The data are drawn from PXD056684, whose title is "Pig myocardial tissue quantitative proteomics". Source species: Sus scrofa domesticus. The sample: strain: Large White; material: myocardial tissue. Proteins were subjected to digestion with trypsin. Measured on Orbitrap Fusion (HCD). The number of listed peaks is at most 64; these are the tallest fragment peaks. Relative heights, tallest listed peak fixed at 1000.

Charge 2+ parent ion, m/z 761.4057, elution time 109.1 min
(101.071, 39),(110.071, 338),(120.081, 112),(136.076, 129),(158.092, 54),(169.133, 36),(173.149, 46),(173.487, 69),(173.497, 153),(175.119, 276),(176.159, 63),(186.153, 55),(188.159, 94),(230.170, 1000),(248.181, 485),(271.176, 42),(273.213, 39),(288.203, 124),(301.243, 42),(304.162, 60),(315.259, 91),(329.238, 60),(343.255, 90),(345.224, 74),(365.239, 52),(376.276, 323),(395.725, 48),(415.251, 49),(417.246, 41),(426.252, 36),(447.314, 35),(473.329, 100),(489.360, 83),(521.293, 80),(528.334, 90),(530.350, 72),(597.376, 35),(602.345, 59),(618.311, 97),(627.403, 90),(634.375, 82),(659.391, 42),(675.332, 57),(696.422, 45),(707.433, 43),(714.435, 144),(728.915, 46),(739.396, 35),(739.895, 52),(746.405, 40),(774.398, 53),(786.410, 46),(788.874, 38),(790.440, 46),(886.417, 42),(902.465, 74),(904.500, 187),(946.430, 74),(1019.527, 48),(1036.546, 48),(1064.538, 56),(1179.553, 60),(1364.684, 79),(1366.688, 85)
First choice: [+229.1629]-IC[+57.0215]DGVQFGAGIR, probability 99%
Modifications: a TMT 6/10/11-plex tag on the N-terminus and carbamidomethylation on C2
Formula: C63[13C]4H109N18[15N]O19S
Precursor mass error: -0.3 ppm
Bonds covered: 9 of 11
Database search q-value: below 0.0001
Peak labels: immonium Q 101.07; immonium F 120.08; y1-NH3 158.09; y1 175.12; intact tag 230.17; y2-NH3 271.18; y2 288.20; a1 315.26; b1 343.26; y3 345.22; b3 618.31; b4 675.33; a5 746.41; b5 774.40; b6 902.47; y9 904.50; y10 1019.53; y11 1179.55